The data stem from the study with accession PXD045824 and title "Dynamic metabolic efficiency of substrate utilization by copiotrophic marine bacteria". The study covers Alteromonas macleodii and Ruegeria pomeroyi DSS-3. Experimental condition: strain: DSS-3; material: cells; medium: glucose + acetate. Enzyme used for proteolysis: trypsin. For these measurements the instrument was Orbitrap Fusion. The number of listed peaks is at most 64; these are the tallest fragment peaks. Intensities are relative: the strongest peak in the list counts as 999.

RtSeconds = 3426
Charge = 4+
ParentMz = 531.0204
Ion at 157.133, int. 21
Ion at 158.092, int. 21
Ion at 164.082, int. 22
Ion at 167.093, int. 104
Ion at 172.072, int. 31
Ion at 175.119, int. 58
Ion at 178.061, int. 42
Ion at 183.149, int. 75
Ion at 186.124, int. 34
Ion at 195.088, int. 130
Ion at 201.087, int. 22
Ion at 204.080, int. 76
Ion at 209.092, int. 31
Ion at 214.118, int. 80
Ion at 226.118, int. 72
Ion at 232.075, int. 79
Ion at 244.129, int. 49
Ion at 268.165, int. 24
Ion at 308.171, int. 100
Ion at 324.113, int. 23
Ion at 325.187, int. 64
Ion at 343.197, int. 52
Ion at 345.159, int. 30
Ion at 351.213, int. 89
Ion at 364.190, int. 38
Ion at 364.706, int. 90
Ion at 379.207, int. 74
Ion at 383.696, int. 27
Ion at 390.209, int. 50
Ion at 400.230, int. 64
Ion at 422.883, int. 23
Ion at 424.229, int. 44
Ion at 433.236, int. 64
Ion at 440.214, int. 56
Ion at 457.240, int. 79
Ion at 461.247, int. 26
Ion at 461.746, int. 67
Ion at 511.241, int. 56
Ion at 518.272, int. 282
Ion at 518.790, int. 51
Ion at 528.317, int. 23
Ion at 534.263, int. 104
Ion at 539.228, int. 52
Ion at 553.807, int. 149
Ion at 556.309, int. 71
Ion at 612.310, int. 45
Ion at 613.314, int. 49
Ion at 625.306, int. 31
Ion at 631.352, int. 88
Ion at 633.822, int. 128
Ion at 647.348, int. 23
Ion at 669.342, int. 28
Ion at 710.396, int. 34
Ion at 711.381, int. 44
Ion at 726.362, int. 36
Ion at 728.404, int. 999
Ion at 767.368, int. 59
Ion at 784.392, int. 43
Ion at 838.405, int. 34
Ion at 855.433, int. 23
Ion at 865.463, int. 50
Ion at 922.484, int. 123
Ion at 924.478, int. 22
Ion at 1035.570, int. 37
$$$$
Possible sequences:
- DKVNVNGGAC(cam)ALGHPIGASGAR (99%)
Molecular formula: C87H145N31O29S
Theoretical neutral mass: 2120.0545 Da
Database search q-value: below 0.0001
Protein match: Acetyl-CoA C-acetyltransferase (SPO3408, Q5LN04)
Protein positions: 333-354
Organism: Ruegeria pomeroyi
Precursor neutral mass: 2120.052 Da
Order taken from the database: D1-K2, S19-A21
Peak annotations: 158.09 is y(1)-NH3, 167.09 is internal GH-CO, 172.07 is internal NG, 175.12 is y(1), 186.12 is internal VN-CO, 195.09 is internal GH, 204.08 is internal AC(cam)-CO, 214.12 is internal VN, 226.12 is b(2)-H2O, 232.08 is internal AC(cam), 244.13 is b(2), 268.17 is internal PIG, 308.17 is internal LGH, 325.19 is b(3)-H2O, 343.20 is b(3), 345.16 is internal C(cam)AL, 364.19 is b(7)++, 364.71 is y(8)++, 379.21 is internal ALGH, 383.70 is b(8)-H2O++, 390.21 is y(4), 422.88 is y(13)+++, 424.23 is y(9)-H2O++, 433.24 is y(9)++, 440.21 is b(4)-NH3, 457.24 is b(4), 461.25 is y(5), 461.75 is y(10)++, 518.27 is y(6), 528.32 is a(5), 553.81 is y(12)++, 556.31 is b(5), 625.31 is y(13)-NH3++, 631.35 is y(7), 633.82 is y(13)++, 669.34 is y(14)++, 710.40 is y(8)-H2O, 711.38 is y(8)-NH3, 726.36 is y(16)++, 728.40 is y(8), 767.37 is b(8)-NH3, 784.39 is b(8), 838.41 is b(9)-NH3, 855.43 is b(9), 865.46 is y(9), 922.48 is y(10), 1035.57 is y(11)